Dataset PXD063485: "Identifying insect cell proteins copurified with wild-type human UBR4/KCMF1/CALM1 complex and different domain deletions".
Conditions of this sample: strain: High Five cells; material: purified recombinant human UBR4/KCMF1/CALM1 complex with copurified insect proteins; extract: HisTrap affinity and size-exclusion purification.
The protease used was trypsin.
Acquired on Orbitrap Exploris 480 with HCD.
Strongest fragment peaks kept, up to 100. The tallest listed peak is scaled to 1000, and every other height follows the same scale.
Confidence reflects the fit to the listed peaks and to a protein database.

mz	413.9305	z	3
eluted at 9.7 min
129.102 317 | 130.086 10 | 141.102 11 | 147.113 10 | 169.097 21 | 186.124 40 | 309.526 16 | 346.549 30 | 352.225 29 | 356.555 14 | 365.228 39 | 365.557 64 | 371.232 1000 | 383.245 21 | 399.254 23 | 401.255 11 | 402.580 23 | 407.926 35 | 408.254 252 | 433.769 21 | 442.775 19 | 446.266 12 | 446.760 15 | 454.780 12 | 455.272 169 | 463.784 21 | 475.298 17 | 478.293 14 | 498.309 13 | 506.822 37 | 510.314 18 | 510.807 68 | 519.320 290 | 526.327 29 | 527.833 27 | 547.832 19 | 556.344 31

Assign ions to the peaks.
147.113 [y1]; 475.298 [y4]; 401.255 [y7^2+]; 527.833 [y9^2+]; 352.225 [y9^3+]; 186.124 [b2]; 383.245 [b7^2+]; 433.769 [b8^2+]; 129.102 [y1-H2O]; 130.086 [y1-NH3]; 519.320 [y9-NH3^2+]; 169.097 [b2-NH3]; 407.926 [precursor-H2O^3+]; 408.254 [precursor-NH3^3+]

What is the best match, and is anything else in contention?
GKPRGIRTARK
Match confidence: 98%